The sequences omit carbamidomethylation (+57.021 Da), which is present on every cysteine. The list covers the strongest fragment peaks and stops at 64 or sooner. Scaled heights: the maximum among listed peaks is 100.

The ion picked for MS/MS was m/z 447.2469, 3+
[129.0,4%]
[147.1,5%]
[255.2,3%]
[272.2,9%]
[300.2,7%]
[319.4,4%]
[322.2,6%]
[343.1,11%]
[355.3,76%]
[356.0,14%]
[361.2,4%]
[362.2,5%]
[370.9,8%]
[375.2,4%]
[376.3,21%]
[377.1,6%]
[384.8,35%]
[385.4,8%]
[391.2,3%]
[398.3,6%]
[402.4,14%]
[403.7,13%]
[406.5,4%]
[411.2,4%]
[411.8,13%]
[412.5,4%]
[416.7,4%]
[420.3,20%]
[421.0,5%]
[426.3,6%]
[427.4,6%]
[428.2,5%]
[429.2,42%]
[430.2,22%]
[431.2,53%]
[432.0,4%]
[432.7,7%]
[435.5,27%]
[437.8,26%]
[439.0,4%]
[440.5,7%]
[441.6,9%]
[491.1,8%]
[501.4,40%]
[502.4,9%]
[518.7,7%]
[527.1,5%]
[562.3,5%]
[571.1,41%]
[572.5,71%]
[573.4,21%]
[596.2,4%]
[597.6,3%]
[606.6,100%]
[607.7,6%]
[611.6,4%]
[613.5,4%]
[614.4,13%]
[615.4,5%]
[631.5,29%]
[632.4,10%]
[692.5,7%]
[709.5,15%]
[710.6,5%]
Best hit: KACSAIHAVNLR (99%)
Modified residues: only the fixed ones | Molecular formula: C56H98N20O16S | Mass error: -0.1 ppm | Matched intensity: 59% | Cleavages seen: 7 of 11 | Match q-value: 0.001 | Precursor neutral mass: 1338.719 Da | Order not fixed by the main ion series: S4-I6, N10-R12
Peak assignments:
[129.0,4%] ?
[147.1,5%] ?
[255.2,3%] ?
[272.2,9%] ?
[300.2,7%] ?
[319.4,4%] ?
[322.2,6%] ?
[343.1,11%] ?
[355.3,76%] y6++
[356.0,14%] ?
[361.2,4%] ?
[362.2,5%] ?
[370.9,8%] ?
[375.2,4%] ?
[376.3,21%] ?
[377.1,6%] ?
[384.8,35%] b7++
[385.4,8%] ?
[391.2,3%] ?
[398.3,6%] ?
[402.4,14%] y3+
[403.7,13%] ?
[406.5,4%] ?
[411.2,4%] ?
[411.8,13%] ?
[412.5,4%] ?
[416.7,4%] ?
[420.3,20%] b8++
[421.0,5%] ?
[426.3,6%] ?
[427.4,6%] ?
[428.2,5%] ?
[429.2,42%] b4-H2O+
[430.2,22%] ?
[431.2,53%] ?
[432.0,4%] ?
[432.7,7%] ?
[435.5,27%] ?
[437.8,26%] ?
[439.0,4%] ?
[440.5,7%] ?
[441.6,9%] p-H2O+++
[491.1,8%] y9++
[501.4,40%] y4+
[502.4,9%] y4+ 13C
[518.7,7%] ?
[527.1,5%] ?
[562.3,5%] ?
[571.1,41%] y10++
[572.5,71%] y5+
[573.4,21%] y5+ 13C
[596.2,4%] ?
[597.6,3%] ?
[606.6,100%] y11++
[607.7,6%] ?
[611.6,4%] ?
[613.5,4%] ?
[614.4,13%] b6-NH3+
[615.4,5%] b6-NH3+ 13C
[631.5,29%] b6+
[632.4,10%] b6+ 13C
[692.5,7%] ?
[709.5,15%] y6+
[710.6,5%] y6+ 13C

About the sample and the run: The sample was obtained from Mus musculus. Recorded for this sample: strain: Neuro2A; material: cells; extract: anti-FLAG immunoprecipitate, SDS-PAGE. Digestion: trypsin. MS/MS acquired on LTQ Orbitrap. Low-resolution MS/MS; allow 0.5 m/z on fragment masses.